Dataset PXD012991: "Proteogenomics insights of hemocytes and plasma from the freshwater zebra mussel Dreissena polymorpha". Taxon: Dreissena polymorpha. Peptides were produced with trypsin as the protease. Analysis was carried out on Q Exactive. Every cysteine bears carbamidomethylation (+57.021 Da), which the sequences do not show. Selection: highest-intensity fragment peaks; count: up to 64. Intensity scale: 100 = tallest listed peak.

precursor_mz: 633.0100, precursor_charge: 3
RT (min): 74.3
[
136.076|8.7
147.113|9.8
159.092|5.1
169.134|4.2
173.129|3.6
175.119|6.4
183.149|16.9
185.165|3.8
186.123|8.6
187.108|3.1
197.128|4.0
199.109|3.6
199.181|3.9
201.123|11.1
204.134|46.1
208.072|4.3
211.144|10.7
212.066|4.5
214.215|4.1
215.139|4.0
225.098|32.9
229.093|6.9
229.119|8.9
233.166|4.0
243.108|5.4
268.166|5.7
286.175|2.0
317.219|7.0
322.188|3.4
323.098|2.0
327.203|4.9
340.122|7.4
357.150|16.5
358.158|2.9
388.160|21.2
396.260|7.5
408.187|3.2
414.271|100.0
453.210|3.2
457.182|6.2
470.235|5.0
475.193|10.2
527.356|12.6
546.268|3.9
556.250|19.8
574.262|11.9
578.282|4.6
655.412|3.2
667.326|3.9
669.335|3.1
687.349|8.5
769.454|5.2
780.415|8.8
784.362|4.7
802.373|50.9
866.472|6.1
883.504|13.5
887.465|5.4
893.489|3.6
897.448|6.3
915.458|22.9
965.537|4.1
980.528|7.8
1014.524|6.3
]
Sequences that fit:
- SHYSVLDLVNNQIPIGK: firm
Mods: none
Formula: C85H137N23O26
Calculated monoisotopic mass: 1896.0105 Da
Precursor mass error: -1.2 ppm
Residues the ladder does not order: S1-H2
Annotated peaks:
136.076 → Y immonium
147.113 → y1
183.149 → internal-IP-CO
186.123 → y2-H2O
187.108 → y2-NH3
201.123 → internal-LD-CO
204.134 → y2
211.144 → internal-IP
225.098 → b2
229.093 → b4-H2O^2
229.119 → internal-LD
243.108 → internal-NQ
268.166 → internal-PIG
317.219 → y3
327.203 → internal-LVN
357.150 → internal-NNQ
388.160 → b3
396.260 → y4-H2O
414.271 → y4
457.182 → b4-H2O
470.235 → internal-NNQI
475.193 → b4
527.356 → y5
546.268 → a5
556.250 → b5-H2O
574.262 → b5
655.412 → y6
669.335 → b6-H2O
687.349 → b6
769.454 → y7
784.362 → b7-H2O
802.373 → b7
866.472 → y8-NH3
883.504 → y8
887.465 → a8
897.448 → b8-H2O
915.458 → b8
965.537 → y9-NH3
1014.524 → b9